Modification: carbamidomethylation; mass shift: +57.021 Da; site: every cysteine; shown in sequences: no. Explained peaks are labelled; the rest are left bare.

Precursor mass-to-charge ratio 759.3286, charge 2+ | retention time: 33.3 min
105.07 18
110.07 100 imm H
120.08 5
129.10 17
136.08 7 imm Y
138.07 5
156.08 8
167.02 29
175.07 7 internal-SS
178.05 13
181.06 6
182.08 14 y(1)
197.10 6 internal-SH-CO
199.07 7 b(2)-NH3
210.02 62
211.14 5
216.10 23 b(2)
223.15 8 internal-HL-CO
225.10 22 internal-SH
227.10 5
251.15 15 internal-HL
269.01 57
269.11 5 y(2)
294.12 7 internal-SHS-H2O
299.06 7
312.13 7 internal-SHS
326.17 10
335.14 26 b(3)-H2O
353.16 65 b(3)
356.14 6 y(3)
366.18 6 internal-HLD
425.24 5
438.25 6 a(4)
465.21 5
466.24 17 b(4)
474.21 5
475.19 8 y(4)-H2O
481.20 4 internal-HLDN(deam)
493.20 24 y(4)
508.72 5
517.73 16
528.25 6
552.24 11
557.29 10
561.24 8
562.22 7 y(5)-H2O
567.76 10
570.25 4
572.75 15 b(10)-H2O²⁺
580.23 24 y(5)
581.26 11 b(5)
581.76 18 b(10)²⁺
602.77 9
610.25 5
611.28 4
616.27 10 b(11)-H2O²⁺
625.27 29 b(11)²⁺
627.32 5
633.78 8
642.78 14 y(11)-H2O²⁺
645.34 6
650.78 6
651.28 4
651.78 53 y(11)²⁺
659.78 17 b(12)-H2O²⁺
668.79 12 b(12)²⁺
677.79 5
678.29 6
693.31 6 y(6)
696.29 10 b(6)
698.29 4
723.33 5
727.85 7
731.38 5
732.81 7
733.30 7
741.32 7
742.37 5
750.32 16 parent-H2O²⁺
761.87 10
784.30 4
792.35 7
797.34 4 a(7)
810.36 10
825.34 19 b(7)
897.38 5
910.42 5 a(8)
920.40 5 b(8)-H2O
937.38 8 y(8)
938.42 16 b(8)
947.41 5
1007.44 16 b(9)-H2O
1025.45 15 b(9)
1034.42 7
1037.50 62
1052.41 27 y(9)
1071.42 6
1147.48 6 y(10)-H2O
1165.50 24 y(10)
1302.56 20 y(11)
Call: SQHLDN(deam)EISHSSY (0.99)
Modified residues: deamidation on N6
Elemental formula: C63H92N18O26
Precursor error: -0.2 ppm
Bonds covered: 11 of 12
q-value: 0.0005
Protein's organism: Homo sapiens
Order not fixed by the main ion series: S1-Q2

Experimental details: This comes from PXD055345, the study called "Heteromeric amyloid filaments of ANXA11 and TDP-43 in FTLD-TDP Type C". The biological source of the sample is Homo sapiens. Conditions of this sample: material: prefrontal cortex, sarkosyl-insoluble filament extract; clinical group: FTLD-TDP type C; extract: sarkosyl-insoluble, chymotrypsin digest; fraction: 1. The enzyme used for digestion was chymotrypsin. The peptide ions were fragmented by HCD; the mass spectrometer was Q Exactive Plus.